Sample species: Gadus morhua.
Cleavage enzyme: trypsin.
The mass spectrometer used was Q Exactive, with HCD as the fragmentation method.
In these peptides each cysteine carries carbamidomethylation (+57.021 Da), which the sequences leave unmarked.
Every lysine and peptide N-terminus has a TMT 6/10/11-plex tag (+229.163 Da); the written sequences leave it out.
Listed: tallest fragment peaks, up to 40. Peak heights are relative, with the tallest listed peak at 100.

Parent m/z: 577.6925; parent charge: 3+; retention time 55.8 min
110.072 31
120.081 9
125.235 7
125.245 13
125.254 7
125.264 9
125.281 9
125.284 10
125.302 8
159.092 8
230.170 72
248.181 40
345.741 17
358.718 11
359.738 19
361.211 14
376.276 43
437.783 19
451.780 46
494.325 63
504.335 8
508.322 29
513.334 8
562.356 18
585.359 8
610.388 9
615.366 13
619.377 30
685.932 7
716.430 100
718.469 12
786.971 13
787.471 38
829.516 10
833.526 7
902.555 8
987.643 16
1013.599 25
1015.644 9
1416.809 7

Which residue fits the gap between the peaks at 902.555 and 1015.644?
Measured gap 113.089 versus residue mass 113.084: a match to leucine or isoleucine (L/I).

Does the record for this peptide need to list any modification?
Negative.

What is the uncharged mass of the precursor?
The calculation (m/z − 1.00728) × 3 returns 1730.056 Da.

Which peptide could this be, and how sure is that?
MKPSLPGWK
Conf.: confident, 99%

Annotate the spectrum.
159.09 (immonium W), 230.17 (cleaved tag), 358.72 (y4++), 359.74 (b2++), 361.21 (b1), 376.28 (y1), 451.78 (b4++), 508.32 (b5++), 562.36 (y2), 585.36 (b7++), 619.38 (y3), 685.93 (y8++), 716.43 (y4), 718.47 (b2), 829.52 (y5), 902.56 (b4), 987.64 (a5), 1013.60 (y7), 1015.64 (b5)